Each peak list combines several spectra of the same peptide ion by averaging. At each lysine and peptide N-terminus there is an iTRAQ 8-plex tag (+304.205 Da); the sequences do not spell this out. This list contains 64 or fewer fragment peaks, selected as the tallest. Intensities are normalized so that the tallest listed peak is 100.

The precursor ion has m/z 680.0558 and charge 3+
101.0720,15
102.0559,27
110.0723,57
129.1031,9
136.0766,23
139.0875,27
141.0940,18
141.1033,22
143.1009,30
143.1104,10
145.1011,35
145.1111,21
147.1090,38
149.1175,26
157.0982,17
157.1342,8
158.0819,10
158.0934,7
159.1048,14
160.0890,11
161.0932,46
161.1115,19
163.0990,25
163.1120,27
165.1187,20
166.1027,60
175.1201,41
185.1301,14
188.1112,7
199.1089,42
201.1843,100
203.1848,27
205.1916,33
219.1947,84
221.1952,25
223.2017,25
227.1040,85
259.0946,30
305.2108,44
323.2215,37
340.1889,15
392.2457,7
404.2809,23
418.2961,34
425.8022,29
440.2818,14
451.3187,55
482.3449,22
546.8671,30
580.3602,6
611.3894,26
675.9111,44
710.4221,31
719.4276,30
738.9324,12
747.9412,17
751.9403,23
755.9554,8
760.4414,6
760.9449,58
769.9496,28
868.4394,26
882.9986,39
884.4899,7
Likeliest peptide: LKIEEESTPEIAA
Conf.: very high, 99%
PTMs: only the fixed ones
Matched intensity: 28%
Assignments: 161.0932 = y2, 418.2961 = b1, 425.8022 = b2++, 482.3449 = b3++, 546.8671 = b4++, 611.3894 = b5++, 675.9111 = b6++, 719.4276 = b7++, 769.9496 = b8++, 882.9986 = b10++, 710.4221 = b7-H2O++, 760.9449 = b8-H2O++, 340.1889 = PEI internal, 102.0559 = imm E, 305.2108 = cleaved tag

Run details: The material is from Escherichia coli. Fragmented by HCD.